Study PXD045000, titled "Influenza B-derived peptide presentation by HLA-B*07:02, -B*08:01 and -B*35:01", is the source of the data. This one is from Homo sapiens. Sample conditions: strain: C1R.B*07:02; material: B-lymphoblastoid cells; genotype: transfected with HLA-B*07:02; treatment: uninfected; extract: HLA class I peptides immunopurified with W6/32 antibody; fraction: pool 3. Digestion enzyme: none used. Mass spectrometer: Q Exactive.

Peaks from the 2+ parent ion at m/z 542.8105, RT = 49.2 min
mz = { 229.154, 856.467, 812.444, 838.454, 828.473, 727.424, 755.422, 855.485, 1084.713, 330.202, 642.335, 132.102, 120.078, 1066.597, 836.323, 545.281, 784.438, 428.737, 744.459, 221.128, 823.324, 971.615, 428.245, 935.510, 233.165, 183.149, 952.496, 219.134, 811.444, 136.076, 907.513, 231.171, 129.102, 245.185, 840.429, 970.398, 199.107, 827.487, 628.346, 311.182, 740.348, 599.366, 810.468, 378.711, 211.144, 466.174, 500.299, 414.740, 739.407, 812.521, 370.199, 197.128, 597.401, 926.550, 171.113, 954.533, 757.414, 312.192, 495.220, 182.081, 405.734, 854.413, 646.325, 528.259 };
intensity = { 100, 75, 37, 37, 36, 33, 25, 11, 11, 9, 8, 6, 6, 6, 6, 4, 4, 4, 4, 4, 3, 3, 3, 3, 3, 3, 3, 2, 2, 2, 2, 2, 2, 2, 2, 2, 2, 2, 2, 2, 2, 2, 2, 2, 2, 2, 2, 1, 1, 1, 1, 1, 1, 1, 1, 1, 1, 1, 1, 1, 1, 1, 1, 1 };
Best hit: GPRFSPITPL
Reliability: 99%
PTMs: none | Mass error: -1.1 ppm | Matched intensity: 69% | Bonds covered: 6 of 9 | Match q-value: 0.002 | Observed mass: 1083.606 Da
Peak annotations: y2 (229.154), b8 (856.467), b8-H2O (838.454), a8 (828.473), a7 (727.424), b7 (755.422), y3 (330.202), b6 (642.335), y1 (132.102), b5 (545.281), b8^2 (428.737), b9-H2O (935.510), int. TP (199.107), b3 (311.182), y2-H2O (211.144), int. TP-CO (171.113), y3-H2O (312.192), b5-NH3 (528.259)